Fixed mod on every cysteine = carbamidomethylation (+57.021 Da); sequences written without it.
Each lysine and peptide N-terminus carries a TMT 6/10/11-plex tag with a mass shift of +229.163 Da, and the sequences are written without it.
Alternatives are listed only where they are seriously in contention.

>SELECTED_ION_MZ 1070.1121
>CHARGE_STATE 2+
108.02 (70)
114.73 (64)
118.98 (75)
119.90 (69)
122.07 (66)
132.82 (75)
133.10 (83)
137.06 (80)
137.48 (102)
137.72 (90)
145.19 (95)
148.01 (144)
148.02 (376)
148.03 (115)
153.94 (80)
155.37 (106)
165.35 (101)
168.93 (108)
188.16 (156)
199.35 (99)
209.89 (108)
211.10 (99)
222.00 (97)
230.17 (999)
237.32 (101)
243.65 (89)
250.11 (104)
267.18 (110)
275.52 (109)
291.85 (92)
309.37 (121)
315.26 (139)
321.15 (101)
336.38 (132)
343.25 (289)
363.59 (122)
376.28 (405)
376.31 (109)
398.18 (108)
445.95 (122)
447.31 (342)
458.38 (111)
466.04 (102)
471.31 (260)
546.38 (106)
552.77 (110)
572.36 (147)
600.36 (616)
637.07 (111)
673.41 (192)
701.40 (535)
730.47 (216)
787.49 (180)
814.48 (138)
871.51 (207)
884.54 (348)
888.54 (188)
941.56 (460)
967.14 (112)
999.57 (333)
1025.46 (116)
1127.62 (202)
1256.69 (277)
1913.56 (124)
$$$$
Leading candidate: LQETLGQAGAGPGPSVAK
Match probability: 99%
Elemental formula: C88[13C]8H161N23[15N]2O29
Theoretical neutral mass: 2138.2101 Da
Mass error: -0.2 ppm
Bonds covered: 15 of 17
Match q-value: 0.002
From protein: Tyrosine-protein phosphatase non-receptor type 23 (Ptpn23, Q6PB44)
Species: Mus musculus
Marked peaks: [(230.17, "cleaved tag"), (315.26, "a1"), (343.25, "b1"), (376.28, "y1"), (447.31, "y2"), (471.31, "b2"), (546.38, "y3"), (572.36, "a3"), (600.36, "b3"), (673.41, "a4"), (701.40, "b4"), (730.47, "y5"), (787.49, "y6"), (814.48, "b5"), (871.51, "b6"), (884.54, "y7"), (941.56, "y8"), (999.57, "b7"), (1127.62, "b9")]

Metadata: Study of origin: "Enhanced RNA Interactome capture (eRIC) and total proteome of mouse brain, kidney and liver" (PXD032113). The sample was taken from Mus musculus. Sample details: strain: C57BL/6J; genotype: wild type. Enzyme used for proteolysis: trypsin. Instrument for these spectra: Orbitrap Fusion Lumos.